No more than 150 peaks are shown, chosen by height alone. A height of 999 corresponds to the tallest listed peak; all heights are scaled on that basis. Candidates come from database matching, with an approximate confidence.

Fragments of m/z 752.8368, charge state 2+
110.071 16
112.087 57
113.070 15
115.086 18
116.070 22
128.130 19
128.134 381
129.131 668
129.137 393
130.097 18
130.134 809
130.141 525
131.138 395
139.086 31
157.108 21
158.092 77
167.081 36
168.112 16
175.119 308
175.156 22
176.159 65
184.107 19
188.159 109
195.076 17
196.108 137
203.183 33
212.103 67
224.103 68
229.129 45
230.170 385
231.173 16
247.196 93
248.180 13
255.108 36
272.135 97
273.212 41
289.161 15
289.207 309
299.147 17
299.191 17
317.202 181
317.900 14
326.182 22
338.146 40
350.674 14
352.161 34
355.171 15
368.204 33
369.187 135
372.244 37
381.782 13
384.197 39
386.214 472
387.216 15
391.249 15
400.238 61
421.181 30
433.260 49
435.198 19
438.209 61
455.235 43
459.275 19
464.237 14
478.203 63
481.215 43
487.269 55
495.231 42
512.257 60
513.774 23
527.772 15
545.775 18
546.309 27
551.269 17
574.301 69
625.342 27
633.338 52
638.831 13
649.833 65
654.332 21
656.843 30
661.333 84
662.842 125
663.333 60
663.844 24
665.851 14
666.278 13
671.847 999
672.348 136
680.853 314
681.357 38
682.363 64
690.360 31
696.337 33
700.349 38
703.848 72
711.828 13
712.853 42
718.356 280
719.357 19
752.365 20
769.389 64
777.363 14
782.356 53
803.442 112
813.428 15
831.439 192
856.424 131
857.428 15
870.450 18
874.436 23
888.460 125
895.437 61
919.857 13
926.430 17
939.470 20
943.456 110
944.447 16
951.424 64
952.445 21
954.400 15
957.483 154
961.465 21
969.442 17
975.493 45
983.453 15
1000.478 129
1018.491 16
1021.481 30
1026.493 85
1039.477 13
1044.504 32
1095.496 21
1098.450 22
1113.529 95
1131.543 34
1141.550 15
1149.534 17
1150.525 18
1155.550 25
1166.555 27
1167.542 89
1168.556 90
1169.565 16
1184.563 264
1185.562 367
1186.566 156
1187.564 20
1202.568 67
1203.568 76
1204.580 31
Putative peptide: [TMT6plex]-SM[Oxidation]SSSGLGS[Phospho]PNR 0.99
Calculated mass: 1503.6592 Da; Precursor mass error: -0.1 ppm; Share of listed intensity explained: 54%; Cleavages seen: 8 of 11; Species: Homo sapiens; Order not fixed by the main ion series: S4-G6, G8-S9
Matched peaks:
y1 +R	175.119
y2 +N	289.161
y3 +P	386.214
y9	954.400
b1 +[TMT6plex]-S	317.202
b2 +M[Oxidation]	464.237
b3 +S	551.269
b6 +SSG	782.356
b7 +L	895.437
y1-H2O	157.108
y1-NH3	158.092
y2-NH3	272.135
y3-H2O	368.204
y3-NH3	369.187
y4-H3PO4	455.235
y5-H3PO4	512.257
y6-H3PO4	625.342
y7-H3PO4	682.363
y8-H3PO4	769.389
y9-H3PO4	856.424
y10-H3PO4	943.456
b2-CH4SO	400.238
b3-CH4SO	487.269
b4-CH4SO	574.301
b5-CH4SO	661.333
b6-CH4SO	718.356
b7-CH4SO	831.439
b8-CH4SO	888.460
b9-H3PO4	1021.481
a1	289.207
precursor-H3PO4++	703.848
imm. R-NH3	112.087
intact tag	230.170
reporter ion	128.130
reporter ion	128.134
reporter ion	129.131
reporter ion	129.137
reporter ion	130.134
reporter ion	130.141
reporter ion	131.138
intact tag iso1	231.173
y3 iso1	387.216
b6-CH4SO iso1	719.357
y9-H3PO4 iso1	857.428

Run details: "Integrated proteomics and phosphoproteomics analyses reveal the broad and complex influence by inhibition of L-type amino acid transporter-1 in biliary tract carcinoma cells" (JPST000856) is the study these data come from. Taxonomy: Homo sapiens. Experimental condition: strain: KKU-100; material: biliary tract cancer cells; extract: IMAC phosphopeptide enrichment. For digestion, trypsin was used. Instrument for these spectra: Q Exactive.